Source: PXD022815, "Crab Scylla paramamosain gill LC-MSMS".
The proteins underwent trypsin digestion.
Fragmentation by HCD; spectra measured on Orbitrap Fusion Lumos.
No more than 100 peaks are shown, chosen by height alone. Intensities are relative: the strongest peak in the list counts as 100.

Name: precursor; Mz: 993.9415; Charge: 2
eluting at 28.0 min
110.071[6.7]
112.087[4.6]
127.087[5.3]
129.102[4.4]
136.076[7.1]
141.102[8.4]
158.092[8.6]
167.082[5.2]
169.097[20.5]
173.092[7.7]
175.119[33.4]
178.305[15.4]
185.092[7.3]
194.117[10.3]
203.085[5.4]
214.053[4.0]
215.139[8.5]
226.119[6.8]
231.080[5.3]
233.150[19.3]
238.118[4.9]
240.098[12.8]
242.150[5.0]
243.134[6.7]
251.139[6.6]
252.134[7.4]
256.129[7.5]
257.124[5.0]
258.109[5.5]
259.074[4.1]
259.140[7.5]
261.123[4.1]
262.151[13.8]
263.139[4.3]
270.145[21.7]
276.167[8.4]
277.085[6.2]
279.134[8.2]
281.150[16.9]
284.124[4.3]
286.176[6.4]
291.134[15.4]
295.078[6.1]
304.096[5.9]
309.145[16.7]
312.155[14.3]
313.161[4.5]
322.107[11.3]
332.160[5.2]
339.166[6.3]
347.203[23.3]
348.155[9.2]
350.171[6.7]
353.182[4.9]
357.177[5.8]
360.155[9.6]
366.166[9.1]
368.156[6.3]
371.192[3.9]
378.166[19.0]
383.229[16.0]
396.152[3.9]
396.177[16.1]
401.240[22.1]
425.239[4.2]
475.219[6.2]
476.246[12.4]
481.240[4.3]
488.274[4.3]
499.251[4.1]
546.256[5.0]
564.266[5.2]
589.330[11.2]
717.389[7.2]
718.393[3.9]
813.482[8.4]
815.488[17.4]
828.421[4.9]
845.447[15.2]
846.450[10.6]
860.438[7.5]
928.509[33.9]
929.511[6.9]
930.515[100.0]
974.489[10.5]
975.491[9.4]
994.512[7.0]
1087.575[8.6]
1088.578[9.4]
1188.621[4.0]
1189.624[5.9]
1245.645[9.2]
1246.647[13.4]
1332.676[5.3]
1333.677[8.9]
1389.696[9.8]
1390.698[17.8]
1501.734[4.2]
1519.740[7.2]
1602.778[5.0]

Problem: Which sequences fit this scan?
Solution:
* SSM(ox)M(ox)EGSGTLEQQLEATR, probability 99%

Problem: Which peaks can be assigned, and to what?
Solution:
175.12 y1
276.17 y2
347.20 y3
476.25 y4
589.33 y5
717.39 y6
845.45 y7
974.49 y8
1087.58 y9
1188.62 y10
1245.65 y11
1332.68 y12
1389.70 y13
322.11 b3
158.09 y1-NH3
259.14 y2-NH3
828.42 y7-NH3
258.11 b3-CH4SO
304.10 b3-H2O
353.18 internal-LEQ-H2O
371.19 internal-LEQ
499.25 internal-LEQQ
112.09 imm R-NH3
718.39 y6+i
846.45 y7+i
975.49 y8+i
1088.58 y9+i
1189.62 y10+i
1246.65 y11+i

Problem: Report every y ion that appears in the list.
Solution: y1, y2, y3, y4, y5, y6, y7, y8, y9, y10, y11, y12 and y13.

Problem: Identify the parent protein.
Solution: Spectrin alpha chain (O3P69_001268, A0AAW0UPI8), residues 2188 to 2205.

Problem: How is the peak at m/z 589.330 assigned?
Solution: The peak at m/z 589.330 belongs to y5, i.e. the last 5 residues (LEATR), charge 1+.